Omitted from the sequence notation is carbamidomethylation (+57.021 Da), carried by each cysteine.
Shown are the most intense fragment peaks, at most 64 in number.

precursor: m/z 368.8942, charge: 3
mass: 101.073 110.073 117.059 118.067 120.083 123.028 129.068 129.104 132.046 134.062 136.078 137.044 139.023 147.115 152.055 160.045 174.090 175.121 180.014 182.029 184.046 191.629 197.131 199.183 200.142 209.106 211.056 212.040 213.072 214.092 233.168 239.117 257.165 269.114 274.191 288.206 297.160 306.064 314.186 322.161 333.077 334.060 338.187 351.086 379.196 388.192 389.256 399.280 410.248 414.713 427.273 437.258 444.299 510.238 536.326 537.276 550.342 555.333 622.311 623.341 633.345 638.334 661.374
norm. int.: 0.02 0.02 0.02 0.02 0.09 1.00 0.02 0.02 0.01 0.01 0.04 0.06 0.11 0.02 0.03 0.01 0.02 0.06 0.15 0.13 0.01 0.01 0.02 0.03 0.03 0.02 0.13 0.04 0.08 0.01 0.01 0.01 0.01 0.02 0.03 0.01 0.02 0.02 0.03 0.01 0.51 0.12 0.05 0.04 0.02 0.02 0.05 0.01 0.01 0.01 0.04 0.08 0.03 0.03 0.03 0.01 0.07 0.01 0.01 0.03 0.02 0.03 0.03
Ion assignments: 101.073 Q immonium, 136.078 Y immonium, 175.121 y1, 257.165 y2-NH3, 274.191 y2, 297.160 b3-NH3, 314.186 b3, 399.280 a4, 410.248 b4-NH3, 427.273 b4, 437.258 y3, 550.342 y4, 555.333 b5, 661.374 y5-NH3
Best candidate: KGQIQIYVR
Certainty: 90%
Modified residues: none | Calculated monoisotopic mass: 1103.6451 Da | Explained intensity: 12% | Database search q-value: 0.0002 | Stretches of unproven order: K1-Q3

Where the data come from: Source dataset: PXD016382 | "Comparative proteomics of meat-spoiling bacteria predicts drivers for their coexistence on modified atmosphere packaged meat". The proteins underwent trypsin digestion. MS instrument: Q Exactive HF-X | fragmentation: HCD.